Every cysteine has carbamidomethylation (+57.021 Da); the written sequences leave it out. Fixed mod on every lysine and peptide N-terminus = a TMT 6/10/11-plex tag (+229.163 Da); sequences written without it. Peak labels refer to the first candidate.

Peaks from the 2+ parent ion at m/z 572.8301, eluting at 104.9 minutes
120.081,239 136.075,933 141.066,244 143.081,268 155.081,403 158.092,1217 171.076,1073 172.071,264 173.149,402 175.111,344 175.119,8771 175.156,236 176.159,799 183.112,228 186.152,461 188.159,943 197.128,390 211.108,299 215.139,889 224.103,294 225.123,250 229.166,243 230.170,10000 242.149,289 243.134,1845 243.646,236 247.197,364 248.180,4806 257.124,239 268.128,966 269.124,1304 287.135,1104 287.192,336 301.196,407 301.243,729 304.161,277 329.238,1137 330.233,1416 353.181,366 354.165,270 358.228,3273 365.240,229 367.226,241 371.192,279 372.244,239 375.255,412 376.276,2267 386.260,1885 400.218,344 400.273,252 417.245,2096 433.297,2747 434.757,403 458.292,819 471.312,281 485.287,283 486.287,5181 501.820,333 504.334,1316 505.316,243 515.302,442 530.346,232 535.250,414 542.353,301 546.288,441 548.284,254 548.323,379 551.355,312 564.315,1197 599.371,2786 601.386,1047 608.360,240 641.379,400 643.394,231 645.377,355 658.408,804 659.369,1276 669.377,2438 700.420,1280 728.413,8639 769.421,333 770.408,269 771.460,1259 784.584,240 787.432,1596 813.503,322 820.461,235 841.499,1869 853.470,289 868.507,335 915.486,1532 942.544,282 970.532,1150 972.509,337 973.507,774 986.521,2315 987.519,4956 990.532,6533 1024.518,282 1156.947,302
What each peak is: y1 175.119, y2 304.161, y3 417.245, y4 546.288, y5 659.369, y6 787.432, b1 358.228, b2 486.287, b3 599.371, b4 728.413, b5 841.499, b6 970.532, y1-NH3 158.092, y2-NH3 287.135, y3-NH3 400.218, y6-H2O 769.421, y6-NH3 770.408, a1 330.233, a2 458.292, a4 700.420, a5 813.503, a6 942.544, precursor-NH3(2+) 564.315, internal QLE-H2O 353.181, internal QLE 371.192, whole tag 230.170
Sequences that fit:
1. QQLELER, low
2. QQLEIER, very low
3. QQIEIER, very low
Precursor neutral mass: 1143.646 Da

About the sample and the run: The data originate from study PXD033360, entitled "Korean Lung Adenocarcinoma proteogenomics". Sample origin: Homo sapiens. Experimental condition: material: lung tissue; clinical group: never-smoker lung adenocarcinoma without EGFR or ALK alteration; extract: tryptic peptides, high-pH reversed-phase fraction, global proteome; fraction: 19. The peptides come from proteins digested with trypsin. The peptide ions were fragmented by HCD; the mass spectrometer was Q Exactive.